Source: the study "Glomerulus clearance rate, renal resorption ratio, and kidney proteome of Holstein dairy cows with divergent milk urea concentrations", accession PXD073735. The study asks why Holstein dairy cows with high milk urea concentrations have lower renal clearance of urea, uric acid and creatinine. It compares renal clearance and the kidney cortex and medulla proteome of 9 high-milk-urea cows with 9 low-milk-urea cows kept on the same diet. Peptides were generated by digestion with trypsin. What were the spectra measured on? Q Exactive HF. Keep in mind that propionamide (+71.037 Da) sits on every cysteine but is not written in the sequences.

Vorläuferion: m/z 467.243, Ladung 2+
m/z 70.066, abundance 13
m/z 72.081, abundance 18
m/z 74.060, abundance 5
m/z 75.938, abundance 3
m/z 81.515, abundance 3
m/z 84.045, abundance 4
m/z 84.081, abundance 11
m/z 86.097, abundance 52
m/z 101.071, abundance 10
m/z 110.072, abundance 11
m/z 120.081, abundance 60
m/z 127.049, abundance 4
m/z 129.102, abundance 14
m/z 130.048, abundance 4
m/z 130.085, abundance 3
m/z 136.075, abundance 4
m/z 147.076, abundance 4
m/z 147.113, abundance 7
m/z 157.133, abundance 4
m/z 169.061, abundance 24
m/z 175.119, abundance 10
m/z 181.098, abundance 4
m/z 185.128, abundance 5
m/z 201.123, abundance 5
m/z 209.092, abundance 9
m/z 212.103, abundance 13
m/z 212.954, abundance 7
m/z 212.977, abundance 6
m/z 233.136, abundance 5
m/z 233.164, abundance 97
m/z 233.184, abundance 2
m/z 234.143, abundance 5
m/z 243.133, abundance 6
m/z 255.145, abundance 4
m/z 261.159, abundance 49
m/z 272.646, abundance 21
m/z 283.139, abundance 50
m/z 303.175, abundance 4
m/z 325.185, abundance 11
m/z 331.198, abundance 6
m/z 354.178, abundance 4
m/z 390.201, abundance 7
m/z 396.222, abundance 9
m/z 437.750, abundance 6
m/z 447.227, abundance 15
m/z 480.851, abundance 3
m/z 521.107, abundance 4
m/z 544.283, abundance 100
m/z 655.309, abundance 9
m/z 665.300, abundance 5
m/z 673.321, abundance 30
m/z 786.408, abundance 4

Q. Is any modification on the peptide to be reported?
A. Yes. To report: deamidation on Q3.

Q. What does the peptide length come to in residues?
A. It has 8 residues.

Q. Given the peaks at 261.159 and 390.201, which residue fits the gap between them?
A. Gap 129.042: glutamine (Q) with deamidation, residue mass 129.043.

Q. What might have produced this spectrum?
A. FLQ[Deamidated]PGSQR
Confidence: 99%
Not ruled out: none found

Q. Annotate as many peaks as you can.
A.
Imm-P: 70.066
Imm-Q-NH3: 84.045
Imm-L/I: 86.097
Imm-Q: 101.071
Imm-F: 120.081
y1: 175.119
a2: 233.164
LQ[Deamidated] internal: 243.133
b2: 261.159
y5++: 272.646
y2: 303.175
b3: 390.201
y4: 447.227
b5: 544.283
y6-H2O: 655.309
y6: 673.321
y7: 786.408

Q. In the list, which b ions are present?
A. b2, b3 and b5.

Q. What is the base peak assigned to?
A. The peak at m/z 544.283 belongs to b5, i.e. the first 5 residues (FLQPG), charge 1+.